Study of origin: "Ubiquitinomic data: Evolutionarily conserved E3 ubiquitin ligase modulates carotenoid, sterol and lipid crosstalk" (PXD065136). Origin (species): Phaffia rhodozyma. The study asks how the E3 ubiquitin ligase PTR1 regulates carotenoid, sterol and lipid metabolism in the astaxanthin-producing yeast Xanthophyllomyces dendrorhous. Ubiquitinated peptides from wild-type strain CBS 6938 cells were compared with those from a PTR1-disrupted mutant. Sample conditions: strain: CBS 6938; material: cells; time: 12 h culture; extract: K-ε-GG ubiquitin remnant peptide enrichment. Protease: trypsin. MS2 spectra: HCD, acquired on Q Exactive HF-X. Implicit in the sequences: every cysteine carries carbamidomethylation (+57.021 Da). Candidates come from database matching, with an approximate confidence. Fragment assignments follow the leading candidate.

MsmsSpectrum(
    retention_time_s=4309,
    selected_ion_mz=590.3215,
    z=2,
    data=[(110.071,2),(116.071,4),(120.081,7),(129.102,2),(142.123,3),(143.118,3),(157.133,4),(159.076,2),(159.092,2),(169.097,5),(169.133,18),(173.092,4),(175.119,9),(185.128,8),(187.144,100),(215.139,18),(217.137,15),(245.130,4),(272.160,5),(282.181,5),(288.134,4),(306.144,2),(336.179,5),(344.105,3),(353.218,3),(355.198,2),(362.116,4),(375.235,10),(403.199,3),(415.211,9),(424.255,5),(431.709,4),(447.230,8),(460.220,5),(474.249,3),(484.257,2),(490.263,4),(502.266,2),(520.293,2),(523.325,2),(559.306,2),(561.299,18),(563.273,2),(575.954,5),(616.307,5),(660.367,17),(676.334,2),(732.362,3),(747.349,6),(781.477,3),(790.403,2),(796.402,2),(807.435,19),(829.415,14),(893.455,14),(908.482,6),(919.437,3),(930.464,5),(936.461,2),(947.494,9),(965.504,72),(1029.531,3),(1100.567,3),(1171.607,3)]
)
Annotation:
ion	m/z
Imm-F	120.081
int(GT)	159.076
y1	175.119
a2	187.144
b2	215.139
b3	272.160
int(GTF-H2O)	288.134
int(GTF)	306.144
b4-H2O	355.198
y3	375.235
y9-H2O²⁺	474.249
y4	490.263
b5-H2O	502.266
y5	561.299
y6	660.367
y7-NH3	790.403
y7	807.435
y8	908.482
y9-H2O	947.494
y9	965.504
Best hit: TIGTFVADTVR - 0.99
PTMs: none
Molecular formula: C52H86N14O17
Error: -0.9 ppm
Bond coverage: 8 of 10
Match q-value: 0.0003
Source protein: Predicted hydrolases of HD superfamily (A0A0F7SG84)
Location: 92-102
Organism: Phaffia rhodozyma
Precursor neutral mass: 1178.628 Da
Order taken from the database: T1-I2, T9-V10